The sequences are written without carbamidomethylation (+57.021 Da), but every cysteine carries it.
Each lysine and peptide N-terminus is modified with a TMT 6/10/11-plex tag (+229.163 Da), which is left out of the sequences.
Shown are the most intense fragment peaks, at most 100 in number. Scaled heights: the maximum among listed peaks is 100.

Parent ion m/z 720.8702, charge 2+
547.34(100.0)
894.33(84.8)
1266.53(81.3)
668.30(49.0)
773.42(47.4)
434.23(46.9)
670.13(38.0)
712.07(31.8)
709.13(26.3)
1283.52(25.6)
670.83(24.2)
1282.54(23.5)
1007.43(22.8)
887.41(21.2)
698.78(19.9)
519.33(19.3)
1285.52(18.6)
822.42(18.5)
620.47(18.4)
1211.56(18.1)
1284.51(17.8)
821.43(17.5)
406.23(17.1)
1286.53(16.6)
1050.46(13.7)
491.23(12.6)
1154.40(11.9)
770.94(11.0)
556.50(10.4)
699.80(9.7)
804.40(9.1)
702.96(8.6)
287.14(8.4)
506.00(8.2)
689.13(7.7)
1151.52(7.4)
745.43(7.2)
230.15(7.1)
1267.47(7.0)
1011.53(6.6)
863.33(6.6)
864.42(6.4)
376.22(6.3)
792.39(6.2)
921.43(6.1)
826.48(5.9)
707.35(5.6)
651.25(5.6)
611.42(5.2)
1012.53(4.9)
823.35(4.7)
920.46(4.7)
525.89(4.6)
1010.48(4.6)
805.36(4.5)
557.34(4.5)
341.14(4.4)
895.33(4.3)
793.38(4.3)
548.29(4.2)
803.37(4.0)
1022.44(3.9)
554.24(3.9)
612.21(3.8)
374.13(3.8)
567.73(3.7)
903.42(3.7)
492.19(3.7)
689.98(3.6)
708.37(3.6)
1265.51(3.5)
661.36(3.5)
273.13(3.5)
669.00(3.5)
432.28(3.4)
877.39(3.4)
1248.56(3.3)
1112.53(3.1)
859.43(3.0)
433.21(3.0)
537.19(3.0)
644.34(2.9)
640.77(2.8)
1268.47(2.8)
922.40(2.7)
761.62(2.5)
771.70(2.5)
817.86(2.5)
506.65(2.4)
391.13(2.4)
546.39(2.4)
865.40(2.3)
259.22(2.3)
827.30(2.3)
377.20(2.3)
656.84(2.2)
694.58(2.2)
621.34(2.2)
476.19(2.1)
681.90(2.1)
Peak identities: y3 at 391.13; y4 at 554.24; y5 at 668.30; y7 at 894.33; y8 at 1007.43; y9 at 1154.40; b1 at 287.14; b2 at 434.23; b3 at 547.34; b4 at 644.34; b5 at 773.42; b6 at 887.41; b7 at 1050.46; b8 at 1151.52; b9 at 1266.53; y2-NH3 at 273.13; y3-NH3 at 374.13; y4-NH3 at 537.19; y5-NH3 at 651.25; y7-NH3 at 877.39; b9-H2O at 1248.56; a1 at 259.22; a2 at 406.23; a3 at 519.33; a5 at 745.43; a6 at 859.43; p-H2O++ at 712.07; b3 isotope at 548.29; y7 isotope at 895.33; b9 isotope at 1267.47
What it could be:
1. GFLPENYTDR, probability 0.99
Calculated monoisotopic mass: 1439.7248 Da | Mass error: +0.7 ppm | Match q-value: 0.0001 | Source protein: Ubiquitin-associated and SH3 domain-containing protein A (UBASH3A, P57075) | Species: Homo sapiens | Stretches of unproven order: none

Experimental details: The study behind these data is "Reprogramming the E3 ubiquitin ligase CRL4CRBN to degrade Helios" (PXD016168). The sample was sourced from Homo sapiens. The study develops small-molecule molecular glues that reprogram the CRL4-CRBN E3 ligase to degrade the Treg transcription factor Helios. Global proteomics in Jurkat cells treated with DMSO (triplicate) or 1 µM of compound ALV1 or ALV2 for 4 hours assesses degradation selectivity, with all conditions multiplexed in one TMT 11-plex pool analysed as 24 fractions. The digest was prepared with trypsin. Acquisition: CID on Orbitrap Fusion Lumos. Fragment masses are of low resolution, good to about 0.5 m/z.